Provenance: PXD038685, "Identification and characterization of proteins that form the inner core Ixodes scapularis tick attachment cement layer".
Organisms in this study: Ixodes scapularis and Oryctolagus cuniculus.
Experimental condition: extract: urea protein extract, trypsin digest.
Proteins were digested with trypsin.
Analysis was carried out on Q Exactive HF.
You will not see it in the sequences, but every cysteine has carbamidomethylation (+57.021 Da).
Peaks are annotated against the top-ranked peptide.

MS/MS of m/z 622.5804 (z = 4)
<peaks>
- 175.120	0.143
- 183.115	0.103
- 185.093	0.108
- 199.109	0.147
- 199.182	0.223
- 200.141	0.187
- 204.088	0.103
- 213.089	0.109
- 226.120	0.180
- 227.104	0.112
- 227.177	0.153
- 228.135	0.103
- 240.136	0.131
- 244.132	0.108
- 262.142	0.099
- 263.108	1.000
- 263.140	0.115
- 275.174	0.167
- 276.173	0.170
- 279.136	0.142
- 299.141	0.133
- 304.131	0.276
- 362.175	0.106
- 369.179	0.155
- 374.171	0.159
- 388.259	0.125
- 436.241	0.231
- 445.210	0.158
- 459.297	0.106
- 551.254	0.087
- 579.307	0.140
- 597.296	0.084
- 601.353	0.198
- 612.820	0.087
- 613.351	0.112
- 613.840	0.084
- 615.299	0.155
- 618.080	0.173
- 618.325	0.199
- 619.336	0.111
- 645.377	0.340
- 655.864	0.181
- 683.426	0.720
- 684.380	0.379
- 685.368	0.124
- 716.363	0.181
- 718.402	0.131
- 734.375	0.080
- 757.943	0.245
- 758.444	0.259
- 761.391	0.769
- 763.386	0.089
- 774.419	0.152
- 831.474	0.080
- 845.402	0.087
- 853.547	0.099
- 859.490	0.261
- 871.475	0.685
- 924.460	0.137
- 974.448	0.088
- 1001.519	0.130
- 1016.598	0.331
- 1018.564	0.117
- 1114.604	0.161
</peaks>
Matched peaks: 871.475 is y8+, 684.380 is y13++, 645.377 is y6+, 436.241 is y8++, 618.325 is prec-NH3++++, 200.141 is y2-H2O+, 716.363 is b6-H2O+, 655.864 is y12++, 618.080 is prec-H2O++++, 275.174 is y3+, 1114.604 is y10+, 369.179 is int(GPVD), 774.419 is y7+, 388.259 is y4+, 213.089 is b2-H2O+, 459.297 is y5+, 974.448 is b8-H2O+, 734.375 is b6+
Putative peptide: ETFKLDEEKGPVDKPEWALGAK (99%)
PTMs: none | Monoisotopic mass: 2486.2693 Da | Precursor mass error: +9.3 ppm | Share of listed intensity explained: 30% | Bond coverage: 10 of 21 | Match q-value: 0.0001 | Species: Ixodes scapularis | Observed mass: 2486.292 Da | Residues the ladder does not order: E1-D6, E7-K9, P11-V12, D13-K14, G20-K22